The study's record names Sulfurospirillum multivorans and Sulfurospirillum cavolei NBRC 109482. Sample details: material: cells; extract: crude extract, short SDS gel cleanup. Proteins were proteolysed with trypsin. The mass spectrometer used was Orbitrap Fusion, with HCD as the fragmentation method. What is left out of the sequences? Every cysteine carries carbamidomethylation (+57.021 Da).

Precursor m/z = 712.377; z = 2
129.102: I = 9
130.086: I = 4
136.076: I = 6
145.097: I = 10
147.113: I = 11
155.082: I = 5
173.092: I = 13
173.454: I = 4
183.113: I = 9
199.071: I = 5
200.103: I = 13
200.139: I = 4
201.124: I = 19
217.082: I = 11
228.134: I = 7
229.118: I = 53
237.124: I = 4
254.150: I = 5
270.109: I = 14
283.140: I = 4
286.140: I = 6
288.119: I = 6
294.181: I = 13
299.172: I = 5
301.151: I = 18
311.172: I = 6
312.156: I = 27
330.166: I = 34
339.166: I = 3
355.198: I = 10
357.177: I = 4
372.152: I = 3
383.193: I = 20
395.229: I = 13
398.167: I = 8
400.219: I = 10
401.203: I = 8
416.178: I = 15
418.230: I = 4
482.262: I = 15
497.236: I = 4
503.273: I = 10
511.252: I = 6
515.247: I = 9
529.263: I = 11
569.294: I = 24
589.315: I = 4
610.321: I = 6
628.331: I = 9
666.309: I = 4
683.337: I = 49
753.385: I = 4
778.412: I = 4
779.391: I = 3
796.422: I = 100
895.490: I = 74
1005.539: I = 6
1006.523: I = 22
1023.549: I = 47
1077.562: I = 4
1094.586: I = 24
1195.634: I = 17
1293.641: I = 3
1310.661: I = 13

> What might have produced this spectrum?
#1 IDTAQVLNSSTFK: 99%

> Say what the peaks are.
y(7) 796.422
y(8) 895.490
b(2) 229.118
y(6) 683.337
y(9) 1023.549
b(3) 330.166
b(3)-H2O 312.156
y(10) 1094.586
y(5) 569.294
y(9)-NH3 1006.523
b(4)-H2O 383.193
a(2) 201.124
int(TAQ) 301.151
y(11) 1195.634
y(4) 482.262
int(DTAQ) 416.178
int(DTA-H2O) 270.109
y(12) 1310.661
y(2) 294.181
int(TA) 173.092
y(3) 395.229
int(AQ) 200.103
b(5) 529.263
int(DT) 217.082
y(1) 147.113
y(9)-H2O(2+) 503.273
int(TA-CO) 145.097
int(TAQV) 400.219
b(6) 628.331
y(1)-H2O 129.102
b(4) 401.203
int(QV) 228.134
b(5)-H2O 511.252
b(6)-H2O 610.321
y(9)-H2O 1005.539
int(DTA) 288.119
int(AQV) 299.172
int(TA-H2O) 155.082
int(DT-H2O) 199.071
y(6)-NH3 666.309
y(1)-NH3 130.086
int(TAQ-H2O) 283.140
int(QV-CO) 200.139
y(7)-H2O 778.412
y(11)-H2O(2+) 589.315
y(10)-NH3 1077.562
y(7)-NH3 779.391
y(12)-NH3 1293.641

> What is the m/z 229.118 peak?
mz=229.118; ion=b(2); description=the first 2 residues (ID), charge 1+